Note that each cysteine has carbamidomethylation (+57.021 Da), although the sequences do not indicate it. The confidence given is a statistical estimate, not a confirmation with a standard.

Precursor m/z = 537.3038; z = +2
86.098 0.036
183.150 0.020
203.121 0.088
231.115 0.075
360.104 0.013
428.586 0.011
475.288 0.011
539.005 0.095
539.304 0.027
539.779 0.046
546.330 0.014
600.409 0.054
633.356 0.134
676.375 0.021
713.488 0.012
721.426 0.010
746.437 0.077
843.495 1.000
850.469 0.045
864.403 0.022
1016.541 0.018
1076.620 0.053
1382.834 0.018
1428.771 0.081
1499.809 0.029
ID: MVPLSAIASGK
Estimated probability: 0.99
Mods: none
Elemental formula: C47H84N12O14S
Calculated monoisotopic mass: 1072.5951 Da
Precursor error: -1.9 ppm
Intensity explained: 71%
Bonds covered: 5 of 10
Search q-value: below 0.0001
Measured neutral mass: 1072.593 Da
Assigned peaks: immonium L/I at 86.098, a2 at 203.121, b2 at 231.115, y5 at 475.288, y6 at 546.330, y7 at 633.356, y8 at 746.437, y9 at 843.495

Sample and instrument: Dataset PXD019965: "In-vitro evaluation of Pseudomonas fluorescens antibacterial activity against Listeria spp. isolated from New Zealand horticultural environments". Sample origin: Pseudomonas fluorescens. Sample details: material: cells; medium: BHI broth; time: 24 h growth; extract: whole-cell lysate, tryptic digest. The protease here was trypsin. Measurements were performed with TripleTOF 6600 as the instrument.